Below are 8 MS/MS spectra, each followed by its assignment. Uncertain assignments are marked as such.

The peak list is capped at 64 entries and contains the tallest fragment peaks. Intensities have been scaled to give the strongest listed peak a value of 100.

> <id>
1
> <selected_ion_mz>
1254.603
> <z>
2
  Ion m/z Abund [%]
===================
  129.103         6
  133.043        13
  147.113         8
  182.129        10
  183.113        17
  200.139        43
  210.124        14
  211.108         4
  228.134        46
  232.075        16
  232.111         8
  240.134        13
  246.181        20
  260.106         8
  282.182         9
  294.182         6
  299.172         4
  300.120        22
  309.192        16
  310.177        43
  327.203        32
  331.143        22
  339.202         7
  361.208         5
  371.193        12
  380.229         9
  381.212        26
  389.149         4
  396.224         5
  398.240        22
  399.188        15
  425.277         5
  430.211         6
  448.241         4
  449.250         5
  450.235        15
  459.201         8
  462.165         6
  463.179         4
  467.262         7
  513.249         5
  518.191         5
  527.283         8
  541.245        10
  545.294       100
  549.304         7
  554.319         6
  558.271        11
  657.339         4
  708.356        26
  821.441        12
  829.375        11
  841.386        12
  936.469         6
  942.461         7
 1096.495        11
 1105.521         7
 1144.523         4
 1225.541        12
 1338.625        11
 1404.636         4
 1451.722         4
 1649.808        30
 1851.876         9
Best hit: QVVAC(+57.02)VSDPTLLEC(+57.02)DLYPSDVK (0.99)
Share of listed intensity explained: 81%
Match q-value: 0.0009
Marked peaks: 129.10 [y1-H2O], 133.04 [immonium C(cam)], 147.11 [y1], 200.14 [a2], 210.12 [b2-H2O], 211.11 [b2-NH3], 228.13 [b2], 232.08 [internal AC(+57.02)], 232.11 [internal C(+57.02)V-CO], 246.18 [y2], 260.11 [internal C(+57.02)V], 300.12 [internal SDP], 309.19 [b3-H2O], 310.18 [b3-NH3], 327.20 [b3], 331.14 [internal VAC(+57.02)], 361.21 [y3], 380.23 [b4-H2O], 381.21 [b4-NH3], 389.15 [internal C(+57.02)DL], 398.24 [b4], 399.19 [internal VSDP], 425.28 [internal PTLL], 430.21 [internal VVAC(+57.02)], 448.24 [y4], 462.17 [internal C(+57.02)VSD], 463.18 [internal YPSD], 518.19 [internal LEC(+57.02)D], 527.28 [y5-H2O], 541.25 [b5-NH3], 545.29 [y5], 554.32 [internal PTLLE], 558.27 [b5], 657.34 [b6], 708.36 [y6], 821.44 [y7], 841.39 [b8-H2O], 936.47 [y8], 1096.50 [y9], 1225.54 [y10], 1338.63 [y11], 1451.72 [y12], 1649.81 [y14], 1851.88 [y16]

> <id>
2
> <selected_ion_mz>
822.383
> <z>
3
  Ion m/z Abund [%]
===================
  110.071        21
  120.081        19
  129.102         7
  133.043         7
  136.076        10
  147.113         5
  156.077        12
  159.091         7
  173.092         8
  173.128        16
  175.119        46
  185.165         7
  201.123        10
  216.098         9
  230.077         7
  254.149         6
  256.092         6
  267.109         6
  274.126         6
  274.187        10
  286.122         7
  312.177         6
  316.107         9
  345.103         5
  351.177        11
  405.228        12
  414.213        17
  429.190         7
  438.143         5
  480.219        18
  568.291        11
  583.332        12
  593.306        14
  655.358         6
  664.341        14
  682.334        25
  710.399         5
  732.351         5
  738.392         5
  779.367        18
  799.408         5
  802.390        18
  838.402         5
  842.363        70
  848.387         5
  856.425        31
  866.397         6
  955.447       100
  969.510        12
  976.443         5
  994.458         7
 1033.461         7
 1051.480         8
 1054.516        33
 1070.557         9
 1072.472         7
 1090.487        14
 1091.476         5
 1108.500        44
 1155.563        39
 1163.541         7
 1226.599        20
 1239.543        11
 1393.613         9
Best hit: VNHELADSQGGMATVLC(+57.02)NYMVR (0.99)
Share of listed intensity explained: 72%
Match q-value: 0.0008
Marked peaks: 110.07 [immonium H], 133.04 [immonium C(cam)], 136.08 [immonium Y], 173.09 [internal AT], 173.13 [internal TV-CO], 175.12 [y1], 201.12 [internal TV], 216.10 [internal SQ], 267.11 [internal HE], 274.19 [y2], 351.18 [b3], 405.23 [y3], 438.14 [internal C(+57.02)NY], 480.22 [b4], 568.29 [y4], 593.31 [b5], 664.34 [b6], 682.33 [y5], 779.37 [b7], 838.40 [a8], 842.36 [y6], 848.39 [b8-H2O], 866.40 [b8], 955.45 [y7], 976.44 [b9-H2O], 994.46 [b9], 1033.46 [b10-H2O], 1051.48 [b10], 1054.52 [y8], 1090.49 [b11-H2O], 1091.48 [b11-NH3], 1108.50 [b11], 1155.56 [y9], 1226.60 [y10], 1239.54 [b12], 1393.61 [b14-H2O]

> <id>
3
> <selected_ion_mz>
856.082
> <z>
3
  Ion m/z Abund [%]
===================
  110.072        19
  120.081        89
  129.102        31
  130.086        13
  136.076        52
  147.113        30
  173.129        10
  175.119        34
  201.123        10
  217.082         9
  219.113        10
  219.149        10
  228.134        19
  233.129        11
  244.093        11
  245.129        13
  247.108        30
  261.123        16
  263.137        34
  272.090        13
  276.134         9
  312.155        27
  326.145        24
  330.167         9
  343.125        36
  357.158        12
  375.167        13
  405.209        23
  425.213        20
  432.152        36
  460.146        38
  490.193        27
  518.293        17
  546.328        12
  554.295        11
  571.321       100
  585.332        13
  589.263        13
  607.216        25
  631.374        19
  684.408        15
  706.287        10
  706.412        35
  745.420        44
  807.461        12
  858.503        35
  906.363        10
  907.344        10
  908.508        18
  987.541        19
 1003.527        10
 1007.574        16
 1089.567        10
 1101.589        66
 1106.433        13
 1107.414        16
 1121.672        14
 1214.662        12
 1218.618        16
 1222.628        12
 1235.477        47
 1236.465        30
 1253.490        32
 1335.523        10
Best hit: QGEEVDHEAEEVLNELNLLTER (0.90)
Share of listed intensity explained: 31%
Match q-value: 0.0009
Marked peaks: 110.07 [immonium H], 175.12 [y1], 405.21 [y3], 518.29 [y4], 631.37 [y5], 745.42 [y6], 858.50 [y7], 906.36 [b8-H2O], 907.34 [b8-NH3], 987.54 [y8], 1101.59 [y9], 1106.43 [b10-H2O], 1107.41 [b10-NH3], 1214.66 [y10], 1235.48 [b11-H2O], 1236.47 [b11-NH3], 1253.49 [b11], 1335.52 [b12-NH3]

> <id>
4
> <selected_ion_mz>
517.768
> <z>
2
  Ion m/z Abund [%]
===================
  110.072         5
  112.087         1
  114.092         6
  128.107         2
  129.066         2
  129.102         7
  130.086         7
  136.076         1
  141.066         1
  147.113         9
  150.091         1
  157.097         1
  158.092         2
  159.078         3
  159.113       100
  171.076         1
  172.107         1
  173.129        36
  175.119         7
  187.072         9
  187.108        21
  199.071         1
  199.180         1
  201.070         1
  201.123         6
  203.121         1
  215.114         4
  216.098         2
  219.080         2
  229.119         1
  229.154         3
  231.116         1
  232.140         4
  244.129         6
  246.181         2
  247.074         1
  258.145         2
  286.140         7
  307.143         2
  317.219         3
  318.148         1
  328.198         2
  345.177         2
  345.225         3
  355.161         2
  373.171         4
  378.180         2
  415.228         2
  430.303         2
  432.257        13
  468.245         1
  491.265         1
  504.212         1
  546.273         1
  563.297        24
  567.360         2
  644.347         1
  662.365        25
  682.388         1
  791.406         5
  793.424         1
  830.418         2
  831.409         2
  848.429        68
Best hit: SVGEVMSIGR (0.99)
Share of listed intensity explained: 85%
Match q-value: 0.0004
Marked peaks: 112.09 [immonium R-NH3], 129.10 [internal VG-CO], 157.10 [internal VG], 158.09 [y1-NH3], 159.08 [internal GE-CO], 159.11 [a2], 173.13 [internal SI-CO], 175.12 [y1], 187.07 [internal GE], 187.11 [b2], 201.07 [internal MS-H2O], 201.12 [internal SI], 203.12 [internal VM-CO], 215.11 [y2-NH3], 219.08 [internal MS], 229.12 [internal EV], 231.12 [internal VM], 232.14 [y2], 244.13 [b3], 258.15 [internal SIG], 286.14 [internal VGE], 318.15 [internal VMS], 328.20 [y3-NH3], 345.18 [a4], 345.23 [y3], 355.16 [b4-H2O], 373.17 [b4], 415.23 [y4-NH3], 432.26 [y4], 546.27 [y5-NH3], 563.30 [y5], 662.37 [y6], 791.41 [y7], 830.42 [y8-H2O], 831.41 [y8-NH3], 848.43 [y8]

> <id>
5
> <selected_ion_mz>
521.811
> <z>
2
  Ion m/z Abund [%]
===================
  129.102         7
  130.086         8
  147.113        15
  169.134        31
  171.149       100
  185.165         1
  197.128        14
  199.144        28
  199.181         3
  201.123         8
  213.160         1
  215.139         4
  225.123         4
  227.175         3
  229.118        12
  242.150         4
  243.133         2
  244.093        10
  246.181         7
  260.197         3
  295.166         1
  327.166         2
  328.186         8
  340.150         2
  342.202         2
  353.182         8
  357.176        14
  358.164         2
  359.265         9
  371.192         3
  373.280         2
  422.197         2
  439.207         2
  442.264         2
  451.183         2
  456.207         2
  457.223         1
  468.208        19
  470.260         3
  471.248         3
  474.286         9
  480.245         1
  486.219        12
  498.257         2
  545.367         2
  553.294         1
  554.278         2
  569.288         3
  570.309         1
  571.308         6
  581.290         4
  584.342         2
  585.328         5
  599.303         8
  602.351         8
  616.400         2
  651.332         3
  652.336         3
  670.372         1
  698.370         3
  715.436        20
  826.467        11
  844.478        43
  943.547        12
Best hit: VVELQDLVK (0.99)
Share of listed intensity explained: 72%
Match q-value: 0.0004
Marked peaks: 129.10 [y1-H2O], 130.09 [y1-NH3], 147.11 [y1], 171.15 [a2], 185.17 [internal LV-CO], 199.14 [b2], 201.12 [internal VE-CO], 213.16 [internal LV], 215.14 [internal EL-CO], 225.12 [internal EL-H2O], 229.12 [internal VE], 242.15 [internal LQ], 243.13 [internal EL], 244.09 [internal QD], 246.18 [y2], 328.19 [b3], 342.20 [internal VEL], 353.18 [internal ELQ-H2O], 357.18 [internal LQD], 359.27 [y3], 371.19 [internal ELQ], 470.26 [internal VELQ], 486.22 [internal ELQD], 584.34 [y5-H2O], 585.33 [y5-NH3], 602.35 [y5], 715.44 [y6], 826.47 [y7-H2O], 844.48 [y7], 943.55 [y8]

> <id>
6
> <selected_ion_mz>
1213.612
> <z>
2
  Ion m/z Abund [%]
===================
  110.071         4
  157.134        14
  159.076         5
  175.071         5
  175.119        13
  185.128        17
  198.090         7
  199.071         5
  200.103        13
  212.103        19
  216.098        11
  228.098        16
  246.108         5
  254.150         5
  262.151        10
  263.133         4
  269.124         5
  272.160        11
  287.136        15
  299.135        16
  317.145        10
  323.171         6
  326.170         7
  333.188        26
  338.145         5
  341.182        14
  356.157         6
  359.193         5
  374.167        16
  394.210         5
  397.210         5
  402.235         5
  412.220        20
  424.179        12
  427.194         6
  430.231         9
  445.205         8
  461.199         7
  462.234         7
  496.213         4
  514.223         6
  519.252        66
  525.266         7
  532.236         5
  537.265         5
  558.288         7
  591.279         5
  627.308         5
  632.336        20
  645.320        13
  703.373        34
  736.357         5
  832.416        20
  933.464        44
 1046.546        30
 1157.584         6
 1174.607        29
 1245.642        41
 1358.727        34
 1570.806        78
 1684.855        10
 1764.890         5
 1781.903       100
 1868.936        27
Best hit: AISSAQSPNPDLAQLTEAIGEASR (0.99)
Share of listed intensity explained: 90%
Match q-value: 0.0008
Marked peaks: 157.13 [a2], 159.08 [internal SA], 175.07 [internal SS], 175.12 [y1], 185.13 [b2], 200.10 [internal AQ], 212.10 [internal PN], 216.10 [internal QS], 228.10 [internal SSA-H2O], 246.11 [internal SSA], 254.15 [b3-H2O], 262.15 [y2], 269.12 [internal SAQ-H2O], 272.16 [b3], 287.14 [internal SAQ], 299.14 [internal SPN], 326.17 [internal PDL], 333.19 [y3], 341.18 [b4-H2O], 359.19 [b4], 374.17 [internal SSAQ], 397.21 [internal PDLA], 402.24 [a5], 412.22 [b5-H2O], 427.19 [internal QSPN], 430.23 [b5], 445.21 [y4-NH3], 462.23 [y4], 519.25 [y5], 525.27 [internal PDLAQ], 537.27 [internal PNPDL], 558.29 [b6], 627.31 [b7-H2O], 632.34 [y6], 645.32 [b7], 703.37 [y7], 832.42 [y8], 933.46 [y9], 1046.55 [y10], 1157.58 [y11-NH3], 1174.61 [y11], 1245.64 [y12], 1358.73 [y13], 1570.81 [y15], 1684.86 [y16], 1764.89 [y17-NH3], 1781.90 [y17], 1868.94 [y18]

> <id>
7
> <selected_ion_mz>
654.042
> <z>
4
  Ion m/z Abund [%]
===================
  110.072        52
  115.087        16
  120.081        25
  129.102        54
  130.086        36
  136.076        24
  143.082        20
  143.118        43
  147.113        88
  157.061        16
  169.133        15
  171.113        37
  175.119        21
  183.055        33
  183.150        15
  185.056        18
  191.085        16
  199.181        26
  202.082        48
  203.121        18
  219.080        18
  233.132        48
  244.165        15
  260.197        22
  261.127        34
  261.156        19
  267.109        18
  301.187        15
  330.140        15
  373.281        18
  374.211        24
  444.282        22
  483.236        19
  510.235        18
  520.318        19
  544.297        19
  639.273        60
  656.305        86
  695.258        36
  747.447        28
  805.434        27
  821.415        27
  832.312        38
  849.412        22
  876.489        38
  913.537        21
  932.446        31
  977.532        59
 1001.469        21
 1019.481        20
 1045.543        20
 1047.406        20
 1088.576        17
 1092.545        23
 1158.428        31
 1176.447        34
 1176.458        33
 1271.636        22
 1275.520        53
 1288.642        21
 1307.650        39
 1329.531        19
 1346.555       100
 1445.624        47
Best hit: GTDVHEPITSMVAVENTHNC(+57.02)C(+57.02)GGK (0.99)
Share of listed intensity explained: 41%
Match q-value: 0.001
Marked peaks: 110.07 [immonium H], 129.10 [y1-H2O], 130.09 [y1-NH3], 147.11 [y1], 261.16 [y3], 510.24 [b5], 639.27 [b6], 695.26 [y6], 821.42 [a8], 832.31 [y7], 849.41 [b8], 932.45 [b9-H2O], 1019.48 [b10-H2O], 1047.41 [y9], 1158.43 [y10-H2O], 1176.45 [y10], 1275.52 [y11], 1329.53 [y12-NH3], 1346.56 [y12], 1445.62 [y13]

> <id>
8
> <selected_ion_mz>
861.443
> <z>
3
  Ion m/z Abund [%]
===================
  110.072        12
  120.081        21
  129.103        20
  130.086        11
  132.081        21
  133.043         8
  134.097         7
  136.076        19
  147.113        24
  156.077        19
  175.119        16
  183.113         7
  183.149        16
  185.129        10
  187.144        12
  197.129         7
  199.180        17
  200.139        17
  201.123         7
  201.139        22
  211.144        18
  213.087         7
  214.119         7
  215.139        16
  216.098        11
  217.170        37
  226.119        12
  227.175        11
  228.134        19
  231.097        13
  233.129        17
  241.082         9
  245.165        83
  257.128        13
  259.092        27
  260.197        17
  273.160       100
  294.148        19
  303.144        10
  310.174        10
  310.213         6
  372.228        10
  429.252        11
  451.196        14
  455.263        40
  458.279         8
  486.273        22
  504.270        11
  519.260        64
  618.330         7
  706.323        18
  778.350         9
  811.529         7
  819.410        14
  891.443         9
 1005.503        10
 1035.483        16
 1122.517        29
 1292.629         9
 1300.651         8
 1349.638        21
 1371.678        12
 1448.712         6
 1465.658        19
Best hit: EEITNTLTPLVAETESQLEHSIK (0.60)
Marked peaks: 110.07 [immonium H], 129.10 [y1-H2O], 130.09 [y1-NH3], 147.11 [y1], 231.10 [a2], 241.08 [b2-H2O], 259.09 [b2], 260.20 [y2], 1300.65 [y11], 1371.68 [y12]

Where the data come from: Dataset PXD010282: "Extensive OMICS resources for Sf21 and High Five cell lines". Species listed for the study: Spodoptera frugiperda and Trichoplusia ni. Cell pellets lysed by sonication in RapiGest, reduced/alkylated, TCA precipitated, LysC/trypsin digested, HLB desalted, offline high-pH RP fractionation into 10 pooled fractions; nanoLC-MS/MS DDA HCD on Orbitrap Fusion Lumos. Digestion enzyme: trypsin. Processing: isotope clusters collapsed and converted to charge 1; other peaks left as measured.